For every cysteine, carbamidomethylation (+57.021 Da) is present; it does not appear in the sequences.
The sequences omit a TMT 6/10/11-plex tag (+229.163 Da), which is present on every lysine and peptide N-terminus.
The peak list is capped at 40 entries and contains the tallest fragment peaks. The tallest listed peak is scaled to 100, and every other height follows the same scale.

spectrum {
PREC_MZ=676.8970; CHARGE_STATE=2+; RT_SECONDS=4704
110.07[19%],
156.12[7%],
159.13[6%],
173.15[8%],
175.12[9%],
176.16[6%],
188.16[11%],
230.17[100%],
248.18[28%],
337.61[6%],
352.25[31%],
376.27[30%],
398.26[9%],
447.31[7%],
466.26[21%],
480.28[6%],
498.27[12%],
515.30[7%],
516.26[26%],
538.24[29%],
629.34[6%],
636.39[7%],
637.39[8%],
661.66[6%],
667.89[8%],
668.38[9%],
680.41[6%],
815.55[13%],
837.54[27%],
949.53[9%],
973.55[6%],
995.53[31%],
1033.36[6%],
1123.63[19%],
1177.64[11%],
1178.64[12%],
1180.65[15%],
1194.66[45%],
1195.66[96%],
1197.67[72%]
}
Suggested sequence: GNDIIAAAK, carrying a sodium ion in place of a proton (+21.982 Da) at an undetermined site
How sure: unlikely, 30%
Measured neutral mass: 1351.779 Da
Peaks accounted for: 230.17 [whole tag] | 376.27 [y1] | 447.31 [y2] | 538.24 [b3] | 667.89 [precursor-18^2+] | 668.38 [precursor-17^2+] | 815.55 [y6]

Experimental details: The specimen is from Mus musculus. Sample details: material: primary lung fibroblasts; tmt channels: control, hypoosmotic, hyperosmotic, low temperature, high temperature (duplicates) mixed in one run. The sample was digested using trypsin. Setup: Q Exactive, HCD.